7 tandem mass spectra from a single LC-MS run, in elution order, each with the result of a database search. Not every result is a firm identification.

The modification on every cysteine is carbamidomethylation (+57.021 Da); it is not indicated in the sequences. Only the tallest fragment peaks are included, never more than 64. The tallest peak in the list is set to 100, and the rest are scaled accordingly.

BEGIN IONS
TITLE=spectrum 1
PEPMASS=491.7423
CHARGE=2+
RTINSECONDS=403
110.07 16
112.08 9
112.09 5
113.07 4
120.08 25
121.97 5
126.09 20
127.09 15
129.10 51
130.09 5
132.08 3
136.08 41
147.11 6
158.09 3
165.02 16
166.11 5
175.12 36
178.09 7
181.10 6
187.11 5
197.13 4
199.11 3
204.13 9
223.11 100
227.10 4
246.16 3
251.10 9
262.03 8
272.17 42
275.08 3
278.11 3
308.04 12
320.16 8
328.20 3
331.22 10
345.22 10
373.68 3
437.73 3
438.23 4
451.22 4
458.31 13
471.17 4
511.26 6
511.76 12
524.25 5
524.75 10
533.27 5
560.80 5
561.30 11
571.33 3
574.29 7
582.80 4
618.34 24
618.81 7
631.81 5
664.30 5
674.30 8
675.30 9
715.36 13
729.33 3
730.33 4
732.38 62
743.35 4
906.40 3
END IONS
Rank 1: SYNCLK[Acetyl]R (strong)
Elemental formula: C41H67N13O13S; Monoisotopic mass: 981.4702 Da; Intensity explained: 45%
Marked peaks: y1 = 175.12, y2 = 345.22, y3 = 458.31, y4 = 618.34, y5 = 732.38, b2 = 251.10, y1-NH3 = 158.09, y2-NH3 = 328.20, y5-NH3 = 715.36, a2 = 223.11, internal NC = 275.08, internal YN = 278.11, immonium R-NH3 = 112.09, immonium K(ac)-NH3 = 126.09, immonium Y = 136.08

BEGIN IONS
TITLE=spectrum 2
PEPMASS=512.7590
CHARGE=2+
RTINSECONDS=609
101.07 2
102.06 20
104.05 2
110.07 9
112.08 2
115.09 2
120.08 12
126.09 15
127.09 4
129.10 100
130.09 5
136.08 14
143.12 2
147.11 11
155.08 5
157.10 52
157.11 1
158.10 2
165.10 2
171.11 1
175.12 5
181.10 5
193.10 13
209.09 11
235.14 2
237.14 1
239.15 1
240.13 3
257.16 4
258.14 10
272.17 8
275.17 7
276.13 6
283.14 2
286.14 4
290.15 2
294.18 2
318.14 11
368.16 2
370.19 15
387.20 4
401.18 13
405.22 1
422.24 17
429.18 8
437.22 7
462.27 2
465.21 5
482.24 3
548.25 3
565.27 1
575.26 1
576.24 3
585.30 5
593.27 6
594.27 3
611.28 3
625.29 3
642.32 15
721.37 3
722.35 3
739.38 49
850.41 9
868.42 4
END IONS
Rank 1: GVEPGYFQK (very strong)
Elemental formula: C48H69N11O14; Monoisotopic mass: 1023.5025 Da; Intensity explained: 74%
Marked peaks: y1 = 147.11, y2 = 275.17, y3 = 422.24, y4 = 585.30, y5 = 642.32, y6 = 739.38, y6^2 = 370.19, y7 = 868.42, b2 = 157.10, b3 = 286.14, y1-NH3 = 130.09, y2-H2O = 257.16, y3-NH3 = 405.22, y5-NH3 = 625.29, y6-NH3 = 722.35, y7-H2O = 850.41, a2 = 129.10, a3 = 258.14, internal PG-CO = 127.09, internal PG = 155.08, internal FQ = 276.13, internal PGY = 318.14, internal GYF = 368.16, internal PGYF = 465.21, internal PGYFQ = 593.27, immonium Q = 101.07, immonium E = 102.06, immonium F = 120.08, immonium Y = 136.08, b2 isotope = 158.10

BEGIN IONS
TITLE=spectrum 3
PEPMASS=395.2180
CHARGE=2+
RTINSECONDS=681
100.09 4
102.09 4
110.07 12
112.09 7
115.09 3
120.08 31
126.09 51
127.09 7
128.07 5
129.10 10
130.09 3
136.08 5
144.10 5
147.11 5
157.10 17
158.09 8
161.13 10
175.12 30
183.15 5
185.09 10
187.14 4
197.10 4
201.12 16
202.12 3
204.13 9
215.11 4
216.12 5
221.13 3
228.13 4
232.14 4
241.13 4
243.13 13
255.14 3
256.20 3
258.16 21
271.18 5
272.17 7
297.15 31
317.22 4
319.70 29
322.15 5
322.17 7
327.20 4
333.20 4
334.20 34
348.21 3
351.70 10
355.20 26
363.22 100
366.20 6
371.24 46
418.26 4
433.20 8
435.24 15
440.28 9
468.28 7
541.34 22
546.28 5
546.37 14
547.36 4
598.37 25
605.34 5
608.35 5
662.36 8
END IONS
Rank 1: ISGPLM[Oxidation]R (very weak)
Marked peaks: y1 = 175.12, y2 = 322.15, y3 = 435.24, b2 = 201.12, b4 = 355.20, b5 = 468.28, y1-NH3 = 158.09, y2-CH4SO = 258.16, y3-CH4SO = 371.24, a4 = 327.20, a5 = 440.28, parent-CH4SO^2 = 363.22, immonium R-NH3 = 112.09

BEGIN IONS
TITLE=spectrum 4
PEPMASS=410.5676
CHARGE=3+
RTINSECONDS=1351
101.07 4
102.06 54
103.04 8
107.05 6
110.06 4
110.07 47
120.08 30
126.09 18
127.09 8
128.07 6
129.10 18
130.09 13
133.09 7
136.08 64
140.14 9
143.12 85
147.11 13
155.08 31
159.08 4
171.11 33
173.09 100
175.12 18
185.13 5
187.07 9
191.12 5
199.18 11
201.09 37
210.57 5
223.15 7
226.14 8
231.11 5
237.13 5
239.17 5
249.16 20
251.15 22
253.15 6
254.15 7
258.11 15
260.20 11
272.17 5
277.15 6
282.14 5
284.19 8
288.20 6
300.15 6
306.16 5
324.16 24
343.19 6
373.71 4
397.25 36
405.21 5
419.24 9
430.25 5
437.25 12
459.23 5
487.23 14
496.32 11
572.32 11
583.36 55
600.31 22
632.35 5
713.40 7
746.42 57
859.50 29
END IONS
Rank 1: AEGILYSVHLK (very strong)
Elemental formula: C57H92N14O16; Monoisotopic mass: 1228.6816 Da; Intensity explained: 74%
Marked peaks: y1 = 147.11, y2 = 260.20, y3 = 397.25, y4 = 496.32, y5 = 583.36, y6 = 746.42, y6^2 = 373.71, y7 = 859.50, y7^2 = 430.25, b2 = 201.09, b3 = 258.11, y1-H2O = 129.10, y1-NH3 = 130.09, a2 = 173.09, internal GI-CO = 143.12, internal EG-CO = 159.08, internal GI = 171.11, internal EG = 187.07, internal HL-CO = 223.15, internal VH = 237.13, internal LY-CO = 249.16, internal HL = 251.15, internal LY = 277.15, internal EGI-H2O = 282.14, internal GIL = 284.19, internal EGI = 300.15, internal SVH-H2O = 306.16, internal SVH = 324.16, internal SVHL = 437.25, internal YSVH = 487.23, immonium E = 102.06, immonium H = 110.07, immonium Y = 136.08

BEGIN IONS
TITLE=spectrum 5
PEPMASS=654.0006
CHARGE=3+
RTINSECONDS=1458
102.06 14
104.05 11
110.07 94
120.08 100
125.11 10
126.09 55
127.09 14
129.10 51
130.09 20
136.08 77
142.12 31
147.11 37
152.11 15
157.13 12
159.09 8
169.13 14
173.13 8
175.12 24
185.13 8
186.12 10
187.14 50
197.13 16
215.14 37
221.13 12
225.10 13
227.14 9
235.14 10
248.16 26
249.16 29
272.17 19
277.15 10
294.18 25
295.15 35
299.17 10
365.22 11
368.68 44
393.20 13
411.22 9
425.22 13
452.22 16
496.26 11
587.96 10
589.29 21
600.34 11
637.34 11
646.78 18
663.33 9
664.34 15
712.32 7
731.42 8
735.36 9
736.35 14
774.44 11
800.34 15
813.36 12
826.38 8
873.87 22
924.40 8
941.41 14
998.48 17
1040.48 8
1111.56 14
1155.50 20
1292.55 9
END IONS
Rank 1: HSNLHFIIGKTSFDDTK (very strong)
Elemental formula: C88H134N24O27; Monoisotopic mass: 1958.9850 Da; Intensity explained: 41%
Marked peaks: y1 = 147.11, y2 = 248.16, y6 = 712.32, y7 = 813.36, y9 = 998.48, y10 = 1111.56, b2 = 225.10, b4 = 452.22, b5 = 589.29, b5^2 = 295.15, b6 = 736.35, b6^2 = 368.68, b7^2 = 425.22, y1-H2O = 129.10, y1-NH3 = 130.09, immonium H = 110.07, immonium F = 120.08

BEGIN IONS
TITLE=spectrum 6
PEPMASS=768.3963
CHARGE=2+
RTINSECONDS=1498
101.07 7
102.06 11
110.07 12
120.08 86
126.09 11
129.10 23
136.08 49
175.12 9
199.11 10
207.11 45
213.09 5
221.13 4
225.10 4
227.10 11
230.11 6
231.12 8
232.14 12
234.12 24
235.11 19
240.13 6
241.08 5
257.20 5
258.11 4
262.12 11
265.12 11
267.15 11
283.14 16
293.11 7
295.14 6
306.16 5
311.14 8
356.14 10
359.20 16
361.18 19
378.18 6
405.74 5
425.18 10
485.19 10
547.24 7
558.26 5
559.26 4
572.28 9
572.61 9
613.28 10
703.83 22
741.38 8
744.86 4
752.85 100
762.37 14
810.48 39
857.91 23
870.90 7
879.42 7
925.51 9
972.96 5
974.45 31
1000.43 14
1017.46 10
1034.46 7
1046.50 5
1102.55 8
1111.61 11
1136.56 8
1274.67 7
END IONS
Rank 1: NFYSVDPK[Acetyl]AIPSR (moderate)
Marked peaks: y1 = 175.12, y3 = 359.20, y7 = 810.48, y7^2 = 405.74, y8 = 925.51, y10 = 1111.61, y11 = 1274.67, b2 = 262.12, b3 = 425.18, b9-H2O = 1046.50, a2 = 234.12, immonium F = 120.08, immonium K(ac)-NH3 = 126.09, immonium Y = 136.08

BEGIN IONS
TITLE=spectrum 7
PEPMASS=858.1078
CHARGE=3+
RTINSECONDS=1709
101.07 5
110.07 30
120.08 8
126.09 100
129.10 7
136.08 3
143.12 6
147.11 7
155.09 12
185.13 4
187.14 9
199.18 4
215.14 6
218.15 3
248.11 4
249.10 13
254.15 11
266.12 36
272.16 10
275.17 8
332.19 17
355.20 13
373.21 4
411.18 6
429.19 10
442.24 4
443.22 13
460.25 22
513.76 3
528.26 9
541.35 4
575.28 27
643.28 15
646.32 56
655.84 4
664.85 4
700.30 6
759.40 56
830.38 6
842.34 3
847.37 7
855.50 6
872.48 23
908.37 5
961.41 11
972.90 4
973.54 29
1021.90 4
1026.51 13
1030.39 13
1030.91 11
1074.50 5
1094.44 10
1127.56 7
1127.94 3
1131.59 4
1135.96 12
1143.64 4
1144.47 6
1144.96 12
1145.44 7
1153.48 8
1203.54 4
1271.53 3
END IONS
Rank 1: RVTIASGK[Acetyl]SSDTTVTPVFCGTAFK (strong)
Elemental formula: C112H182N30O37S; Monoisotopic mass: 2571.3003 Da; Intensity explained: 22%
Marked peaks: y1 = 147.11, y7 = 830.38, y9 = 1026.51, y9^2 = 513.76, y10 = 1127.56, b5 = 541.35, b8 = 855.50, y1-H2O = 129.10, y12-NH3^2 = 655.84, b2-NH3^2 = 120.08, b13-H2O^2 = 664.85, immonium K(ac)-NH3 = 126.09, immonium K(ac) = 143.12

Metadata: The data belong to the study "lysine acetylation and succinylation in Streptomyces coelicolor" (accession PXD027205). The sample was prepared from Streptomyces coelicolor. Mycelium from TSB with 50 mM glucose was lysed in urea buffer with deacetylase inhibitors, TCA-precipitated and trypsin-digested. Acetyl- or succinyl-lysine peptides were enriched with antibody beads and run by nanoLC-MS/MS, data-dependent top 20, on a Q Exactive Orbitrap. Sample details: strain: M145; material: mycelium cells; medium: TSB with 50 mM glucose; time: log phase, 2 days. Proteins were cut into peptides with trypsin. Fragment spectra were generated by HCD and measured on Q Exactive HF-X.